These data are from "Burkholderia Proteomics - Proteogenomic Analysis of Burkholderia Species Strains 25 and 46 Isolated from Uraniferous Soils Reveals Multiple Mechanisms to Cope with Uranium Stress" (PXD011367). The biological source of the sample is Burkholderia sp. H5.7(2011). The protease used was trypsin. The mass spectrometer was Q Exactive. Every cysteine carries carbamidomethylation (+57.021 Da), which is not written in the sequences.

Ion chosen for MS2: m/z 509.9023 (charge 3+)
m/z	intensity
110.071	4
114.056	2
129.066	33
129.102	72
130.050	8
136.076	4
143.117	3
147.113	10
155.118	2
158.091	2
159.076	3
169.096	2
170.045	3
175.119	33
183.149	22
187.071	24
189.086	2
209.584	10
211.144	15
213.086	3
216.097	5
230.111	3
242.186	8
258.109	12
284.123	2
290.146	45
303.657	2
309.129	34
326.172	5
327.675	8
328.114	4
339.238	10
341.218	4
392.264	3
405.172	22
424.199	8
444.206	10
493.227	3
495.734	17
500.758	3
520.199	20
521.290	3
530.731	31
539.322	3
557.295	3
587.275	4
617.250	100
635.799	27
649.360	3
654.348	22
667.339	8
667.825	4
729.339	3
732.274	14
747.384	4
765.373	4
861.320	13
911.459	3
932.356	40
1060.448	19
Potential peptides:
1. AGEPLKADEPDDDR (confidence 99%)
Mods: none | Calculated mass: 1526.6849 Da | Matched intensity: 73% | Bond coverage: 11 of 13 | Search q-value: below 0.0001 | Protein match: Integration host factor subunit beta (ihfB, A0A1R1J4A4) | Position in protein: 94-107
Peak annotations:
  129.066 b2
  158.091 y1-NH3
  159.076 internal-GE-CO
  175.119 y1
  183.149 internal-PL-CO
  187.071 internal-GE
  211.144 internal-PL
  213.086 internal-PD
  230.111 a3
  242.186 internal-LK
  258.109 b3
  284.123 internal-GEP
  290.146 y2
  309.129 y5^2
  328.114 internal-PDD
  339.238 internal-PLK
  405.172 y3
  424.199 y11^3
  444.206 internal-KADE
  520.199 y4
  530.731 y9^2
  587.275 y10^2
  617.250 y5
  635.799 y11^2
  649.360 b7-H2O
  654.348 internal-PLKADE
  765.373 b8-NH3
  861.320 y7
  932.356 y8
  1060.448 y9